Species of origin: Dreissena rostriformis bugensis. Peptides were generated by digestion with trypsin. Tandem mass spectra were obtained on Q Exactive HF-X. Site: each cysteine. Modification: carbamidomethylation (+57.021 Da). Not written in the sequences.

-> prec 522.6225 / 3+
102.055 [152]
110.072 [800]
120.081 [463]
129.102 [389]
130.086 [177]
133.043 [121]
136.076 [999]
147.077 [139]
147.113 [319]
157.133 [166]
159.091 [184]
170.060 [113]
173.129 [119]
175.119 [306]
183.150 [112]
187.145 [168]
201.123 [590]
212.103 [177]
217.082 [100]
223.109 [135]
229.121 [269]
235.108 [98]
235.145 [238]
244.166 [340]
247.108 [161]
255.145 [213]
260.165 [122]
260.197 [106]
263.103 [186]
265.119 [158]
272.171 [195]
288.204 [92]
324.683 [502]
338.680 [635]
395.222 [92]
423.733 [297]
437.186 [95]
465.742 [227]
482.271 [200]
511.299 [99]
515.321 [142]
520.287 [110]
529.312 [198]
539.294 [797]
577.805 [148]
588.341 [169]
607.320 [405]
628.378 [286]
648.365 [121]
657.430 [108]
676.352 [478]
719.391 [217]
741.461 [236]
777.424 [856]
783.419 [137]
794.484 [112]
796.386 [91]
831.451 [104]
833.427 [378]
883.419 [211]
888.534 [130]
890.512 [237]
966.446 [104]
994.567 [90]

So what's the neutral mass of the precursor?
1564.846 Da; that is (m/z − 1.00728) times 3.

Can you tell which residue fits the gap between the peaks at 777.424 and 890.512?
The separation is 113.088, consistent with leucine or isoleucine (L/I) at residue mass 113.084.

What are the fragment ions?
y1+ +R 175.119 | y2+ +P 272.171 | y4+ +FT 520.287 | y5+ +S 607.320 | y7+ +GI 777.424 | y8+ +L 890.512 | b4+ 482.271 | b5+ +G 539.294 | b6+ +H 676.352 | b6++ 338.680 | b7++ +L 395.222 | b8++ +G 423.733 | y2-NH3+ 255.145 | a5+ 511.299 | H immonium 110.072 | F immonium 120.081

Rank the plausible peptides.
  RLPN[+0.9840]GHLGISFTPR	95%

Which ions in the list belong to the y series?
y1, y2, y4, y5, y7 and y8.

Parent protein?
Uncharacterized protein (DPMN_118122, A0A9D4JN80, Dreissena polymorpha), residues 3194 to 3207.

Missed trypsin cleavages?
1: after R1.